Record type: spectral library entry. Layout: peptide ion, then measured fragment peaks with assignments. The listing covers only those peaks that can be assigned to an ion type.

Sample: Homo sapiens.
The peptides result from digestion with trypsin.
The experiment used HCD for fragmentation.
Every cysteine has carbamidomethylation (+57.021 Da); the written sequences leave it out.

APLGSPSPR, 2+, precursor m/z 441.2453
```text
  141.102 = 322 <a2>
  169.097 = 404 <b2>
  175.119 = 44 <y1>
  183.150 = 164 <int PL-CO>
  211.143 = 146 <int PL>
  255.145 = 31 <y2-NH3>
  264.171 = 27 <b3-H2O>
  272.171 = 52 <y2>
  282.181 = 77 <b3>
  339.202 = 43 <b4>
  355.198 = 32 <int PLGS>
  408.222 = 42 <b5-H2O>
  426.236 = 42 <b5>
  456.257 = 502 <y4>
  543.288 = 154 <y5>
  600.310 = 999 <y6>
  713.394 = 571 <y7>
```
Conf.: almost certain, 99%